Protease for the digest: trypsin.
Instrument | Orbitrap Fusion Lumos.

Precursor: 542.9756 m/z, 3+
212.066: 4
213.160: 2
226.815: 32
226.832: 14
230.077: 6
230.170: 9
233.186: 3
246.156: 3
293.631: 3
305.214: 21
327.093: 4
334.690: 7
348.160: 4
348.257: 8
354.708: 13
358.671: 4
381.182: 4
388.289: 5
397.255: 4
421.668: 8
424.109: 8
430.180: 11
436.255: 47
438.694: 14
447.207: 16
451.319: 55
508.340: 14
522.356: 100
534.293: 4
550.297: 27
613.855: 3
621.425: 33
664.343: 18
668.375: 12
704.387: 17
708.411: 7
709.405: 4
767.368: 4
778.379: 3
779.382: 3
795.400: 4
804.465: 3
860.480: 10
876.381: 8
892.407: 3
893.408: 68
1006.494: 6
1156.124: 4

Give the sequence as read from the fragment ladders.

The precursor is at m/z 542.9756, its charge is 3+, and its neutral mass is 1625.905 Da.

y-ion series, C-terminus onward, starting at 19.018 (water plus a proton):
y1 451.319: +432.301 = K(+304.21)
y2 522.356: +71.037 = A
y3 621.425: +99.069 = V
Delta mass, final y ion to intact peptide (MH+): 1005.49 = unidentified residues

b ions read from the N-terminal end; the starting point is a proton (1.007):
b1 436.255: +435.248 = M with the terminal +304.21
b2 550.297: +114.042 = N
b3 664.343: +114.046 = N
b4 778.379: +114.036 = N
b5 893.408: +115.029 = D
b6 1006.494: +113.086 = L/I
From the last b ion to the whole peptide (MH+, less water): 602.41 = unidentified residues

(+304.21)-MNNNDLVAK(+304.21), calculated mass 1625.906 Da, is the peptide that was matched. Caveat: nothing in these steps tells L from I.

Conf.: 99%
Labelled peaks:
m/z 213.160: internal-LV
m/z 230.077: internal-ND
m/z 305.214: cleaved tag
m/z 436.255: b1
m/z 451.319: y1
m/z 522.356: y2
m/z 550.297: b2
m/z 621.425: y3
m/z 664.343: b3
m/z 778.379: b4
m/z 779.382: b4+i
m/z 876.381: b5-NH3
m/z 893.408: b5
m/z 1006.494: b6